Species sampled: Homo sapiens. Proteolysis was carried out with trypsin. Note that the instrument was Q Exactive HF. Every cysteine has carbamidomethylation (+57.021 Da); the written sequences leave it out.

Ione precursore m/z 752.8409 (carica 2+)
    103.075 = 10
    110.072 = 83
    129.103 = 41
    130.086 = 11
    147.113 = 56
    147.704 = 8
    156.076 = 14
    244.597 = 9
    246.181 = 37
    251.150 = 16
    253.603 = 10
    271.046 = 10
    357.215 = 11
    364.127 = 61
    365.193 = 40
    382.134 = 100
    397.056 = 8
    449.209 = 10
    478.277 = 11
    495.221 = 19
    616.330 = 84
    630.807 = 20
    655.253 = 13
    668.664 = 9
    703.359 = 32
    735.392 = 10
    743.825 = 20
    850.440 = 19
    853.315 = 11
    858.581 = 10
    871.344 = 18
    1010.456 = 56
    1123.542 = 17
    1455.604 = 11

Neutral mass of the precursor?
Applying (m/z − 1.00728) × 2 yields 1503.667 Da.

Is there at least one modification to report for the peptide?
No modification to report.

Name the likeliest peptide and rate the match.
EDHLCFSPGSEVK
Certainty: high, 99%

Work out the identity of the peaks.
147.113  y1
246.181  y2
616.330  y6
703.359  y7
850.440  y8
1010.456  y9
1123.542  y10
630.807  y11²⁺
382.134  b3
495.221  b4
655.253  b5
129.103  y1-H2O
130.086  y1-NH3
357.215  y3-H2O
364.127  b3-H2O
871.344  b7-H2O
743.825  p-H2O²⁺
251.150  internal HL
110.072  immonium H